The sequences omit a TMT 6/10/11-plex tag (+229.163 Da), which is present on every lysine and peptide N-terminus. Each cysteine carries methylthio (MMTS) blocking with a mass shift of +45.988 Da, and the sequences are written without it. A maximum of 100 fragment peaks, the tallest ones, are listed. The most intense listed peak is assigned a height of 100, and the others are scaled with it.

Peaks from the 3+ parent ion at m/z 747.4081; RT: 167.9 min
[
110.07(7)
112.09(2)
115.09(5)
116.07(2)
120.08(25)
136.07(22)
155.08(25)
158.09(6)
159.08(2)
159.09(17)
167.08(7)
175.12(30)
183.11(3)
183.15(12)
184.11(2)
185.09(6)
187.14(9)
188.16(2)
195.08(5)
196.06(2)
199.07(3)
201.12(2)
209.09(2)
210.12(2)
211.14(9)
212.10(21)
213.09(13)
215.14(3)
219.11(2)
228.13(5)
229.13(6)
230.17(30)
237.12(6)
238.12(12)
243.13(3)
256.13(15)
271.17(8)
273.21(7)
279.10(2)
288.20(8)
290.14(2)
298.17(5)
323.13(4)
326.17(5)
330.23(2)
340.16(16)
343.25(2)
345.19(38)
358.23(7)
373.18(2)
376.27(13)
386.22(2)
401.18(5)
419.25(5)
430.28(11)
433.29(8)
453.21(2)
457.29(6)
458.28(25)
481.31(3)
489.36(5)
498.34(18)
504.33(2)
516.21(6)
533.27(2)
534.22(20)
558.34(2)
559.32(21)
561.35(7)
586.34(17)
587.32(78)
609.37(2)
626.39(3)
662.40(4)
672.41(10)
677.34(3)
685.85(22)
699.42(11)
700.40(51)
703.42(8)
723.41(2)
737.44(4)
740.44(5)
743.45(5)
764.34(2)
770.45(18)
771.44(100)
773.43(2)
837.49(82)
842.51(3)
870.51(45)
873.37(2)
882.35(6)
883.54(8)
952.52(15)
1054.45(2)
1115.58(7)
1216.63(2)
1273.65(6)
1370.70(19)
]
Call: DLELAVPGTYDPNQPIIR [secure, 99%]
Modifications: only the fixed ones
Precursor error: -1.2 ppm
Cleavages seen: 16 of 17
Stretches of unproven order: P15-I16
Matched peaks: {"112.09": "immonium R-NH3", "136.07": "immonium Y", "155.08": "int(PG)", "158.09": "y1-NH3", "159.08": "int(GT)", "175.12": "y1", "183.15": "int(PI-CO)", "184.11": "int(PN-CO)", "185.09": "int(DP-CO)", "211.14": "int(PI)", "212.10": "int(PN)", "213.09": "int(DP)", "215.14": "int(LE-CO)", "230.17": "tag ion", "238.12": "int(PGT-H2O)", "243.13": "int(LE)", "256.13": "int(PGT)", "271.17": "y2-NH3", "279.10": "int(YD)", "288.20": "y2", "340.16": "int(PNQ)", "345.19": "b1", "419.25": "y7²⁺", "430.28": "a2", "458.28": "b2", "481.31": "y4-NH3", "498.34": "y4", "534.22": "int(PGTYD)", "559.32": "a3", "587.32": "b3", "609.37": "y5-NH3", "626.39": "y5", "672.41": "a4", "677.34": "y12-NH3²⁺", "685.85": "y12²⁺", "700.40": "b4", "723.41": "y6-NH3", "740.44": "y6", "743.45": "a5", "771.44": "b5", "837.49": "y7", "842.51": "a6", "870.51": "b6", "952.52": "y8", "1115.58": "y9", "1216.63": "y10", "1273.65": "y11", "1370.70": "y12"}

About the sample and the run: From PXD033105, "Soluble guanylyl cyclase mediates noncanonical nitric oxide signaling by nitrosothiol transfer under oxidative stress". The study's record names Mus musculus and Rattus norvegicus. Protein cleavage by trypsin. For these measurements the instrument was Q Exactive HF.